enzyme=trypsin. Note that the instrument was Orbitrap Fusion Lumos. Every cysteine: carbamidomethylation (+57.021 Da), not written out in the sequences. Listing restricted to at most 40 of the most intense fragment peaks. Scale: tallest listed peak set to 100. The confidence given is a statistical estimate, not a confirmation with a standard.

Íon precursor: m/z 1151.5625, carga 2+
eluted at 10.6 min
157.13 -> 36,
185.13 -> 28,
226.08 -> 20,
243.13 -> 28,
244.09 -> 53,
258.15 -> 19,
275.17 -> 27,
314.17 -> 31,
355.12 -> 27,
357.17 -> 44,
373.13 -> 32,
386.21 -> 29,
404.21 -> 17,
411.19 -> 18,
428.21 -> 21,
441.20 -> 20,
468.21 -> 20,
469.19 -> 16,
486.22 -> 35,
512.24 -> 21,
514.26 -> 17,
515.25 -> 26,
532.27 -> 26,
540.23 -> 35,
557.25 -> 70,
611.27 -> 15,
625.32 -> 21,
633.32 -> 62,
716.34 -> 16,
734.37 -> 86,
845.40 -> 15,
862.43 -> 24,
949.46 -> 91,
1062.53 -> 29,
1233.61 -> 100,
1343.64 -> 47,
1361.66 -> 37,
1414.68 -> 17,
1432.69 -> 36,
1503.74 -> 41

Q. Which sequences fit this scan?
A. ALENELEAAQGNLSQTTQEQK (99%)

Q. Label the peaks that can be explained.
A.
- y2, 275.17
- y3, 404.21
- y4, 532.27
- y5, 633.32
- y6, 734.37
- y7, 862.43
- y8, 949.46
- y9, 1062.53
- y11, 1233.61
- y12, 1361.66
- y13, 1432.69
- y14, 1503.74
- b2, 185.13
- b3, 314.17
- b4, 428.21
- b5, 557.25
- y2-NH3, 258.15
- y3-H2O, 386.21
- y4-H2O, 514.26
- y4-NH3, 515.25
- y7-NH3, 845.40
- y12-H2O, 1343.64
- y13-H2O, 1414.68
- b4-NH3, 411.19
- b5-NH3, 540.23
- a2, 157.13
- int. EN-H2O, 226.08
- int. LE, 243.13
- int. EN, 244.09
- int. ENE-H2O, 355.12
- int. LEN, 357.17
- int. ENE, 373.13
- int. LENE, 486.22